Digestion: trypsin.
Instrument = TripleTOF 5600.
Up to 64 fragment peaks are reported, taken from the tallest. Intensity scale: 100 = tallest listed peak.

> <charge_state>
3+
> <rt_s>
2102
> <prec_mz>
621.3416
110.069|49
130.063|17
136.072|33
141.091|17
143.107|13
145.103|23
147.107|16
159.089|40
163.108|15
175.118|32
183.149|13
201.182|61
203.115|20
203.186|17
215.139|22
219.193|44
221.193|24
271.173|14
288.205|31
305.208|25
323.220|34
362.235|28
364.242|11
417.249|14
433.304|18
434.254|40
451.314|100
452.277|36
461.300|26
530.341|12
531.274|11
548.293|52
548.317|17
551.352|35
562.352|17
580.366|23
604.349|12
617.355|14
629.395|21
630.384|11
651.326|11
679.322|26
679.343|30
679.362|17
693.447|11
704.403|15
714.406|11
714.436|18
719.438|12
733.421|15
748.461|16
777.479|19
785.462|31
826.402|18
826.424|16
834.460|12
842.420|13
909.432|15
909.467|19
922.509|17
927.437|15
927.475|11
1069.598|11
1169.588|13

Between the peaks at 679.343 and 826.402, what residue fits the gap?
The gap amounts to 147.059; the matching residue is phenylalanine (F) at residue mass 147.068.

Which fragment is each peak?
451.31 -> y1+ +K[+304.2054]; 580.37 -> y2+ +E; 693.45 -> y3+ +I; 434.25 -> b1+ +[+304.2054]-E; 548.29 -> b2+ +N; 679.34 -> b3+ +M; 826.40 -> b4+ +F; 927.44 -> b5+ +T; 1169.59 -> b7+ +LE; 433.30 -> y1-H2O+; 562.35 -> y2-H2O+; 531.27 -> b2-NH3+; 909.43 -> b5-H2O+

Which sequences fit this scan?
[+304.2054]-ENMFTLEIEK[+304.2054], firm

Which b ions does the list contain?
b1, b2, b3, b4, b5 and b7.

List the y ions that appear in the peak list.
y1, y2 and y3.

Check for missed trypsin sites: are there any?
Zero missed sites.

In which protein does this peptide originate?
threonine--tRNA ligase (Ahy_B05g078269, A0A444Z6Q5), residues 391 to 400.